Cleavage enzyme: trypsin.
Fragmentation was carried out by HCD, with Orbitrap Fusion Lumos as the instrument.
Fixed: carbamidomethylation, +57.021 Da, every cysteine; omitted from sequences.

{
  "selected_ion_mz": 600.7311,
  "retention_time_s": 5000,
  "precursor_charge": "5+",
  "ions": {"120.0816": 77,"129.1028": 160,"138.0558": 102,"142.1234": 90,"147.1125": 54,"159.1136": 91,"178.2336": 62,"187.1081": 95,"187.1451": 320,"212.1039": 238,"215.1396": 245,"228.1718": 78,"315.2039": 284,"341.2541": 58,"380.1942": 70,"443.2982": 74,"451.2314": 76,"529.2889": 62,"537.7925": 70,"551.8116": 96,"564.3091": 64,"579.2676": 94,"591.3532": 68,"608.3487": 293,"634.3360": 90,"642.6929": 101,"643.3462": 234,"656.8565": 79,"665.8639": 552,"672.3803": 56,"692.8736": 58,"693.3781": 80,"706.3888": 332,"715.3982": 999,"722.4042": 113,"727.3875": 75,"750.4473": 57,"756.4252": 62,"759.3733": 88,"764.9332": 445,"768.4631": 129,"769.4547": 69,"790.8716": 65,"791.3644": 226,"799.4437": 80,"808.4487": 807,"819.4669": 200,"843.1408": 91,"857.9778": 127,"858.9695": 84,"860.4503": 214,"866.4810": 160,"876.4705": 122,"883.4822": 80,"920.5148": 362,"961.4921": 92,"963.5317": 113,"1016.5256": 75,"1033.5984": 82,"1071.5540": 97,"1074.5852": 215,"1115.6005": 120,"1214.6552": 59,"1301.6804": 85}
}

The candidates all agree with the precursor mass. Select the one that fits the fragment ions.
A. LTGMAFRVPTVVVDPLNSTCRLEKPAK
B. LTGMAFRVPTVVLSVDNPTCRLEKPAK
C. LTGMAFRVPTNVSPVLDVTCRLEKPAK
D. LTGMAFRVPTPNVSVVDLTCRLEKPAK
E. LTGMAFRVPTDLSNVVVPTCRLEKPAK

D
b and y ions that find a matching peak: 12 for A, 12 for B, 14 for C, 20 for D and 12 for E.

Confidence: confident, 99%
Peaks accounted for: 147.1125: y1; 315.2039: y3; 443.2982: y4; 551.8116: y9^2; 608.3487: y10^2; 665.8639: y11^2; 715.3982: y12^2; 764.9332: y13^2; 808.4487: y14^2; 857.9778: y15^2; 963.5317: y17^2; 642.6929: y17^3; 866.4810: y23^3; 215.1396: b2; 876.4705: b8; 1074.5852: b10; 537.7925: b10^2; 643.3462: b12^2; 692.8736: b13^2; 1214.6552: b22^2; 129.1028: y1-H2O; 656.8565: y11-H2O^2; 706.3888: y12-H2O^2; 756.4252: y13-NH3^2; 799.4437: y14-H2O^2; 529.2889: b10-NH3^2; 634.3360: b12-H2O^2; 727.3875: b14-H2O^2; 1071.5540: b20-NH3^2; 187.1451: a2; 159.1136: int(VS-CO); 187.1081: int(VS); 212.1039: int(PN); 120.0816: imm. F; 693.3781: b13^2+i
Looks chimeric with: VKIPAGTTLTLDMLTVK/3 at m/z 601.02, with 228.1718: b2; 341.2541: b3; 591.3532: y5; 768.4631: b8; 819.4669: y7; 920.5148: y8; 1033.5984: y9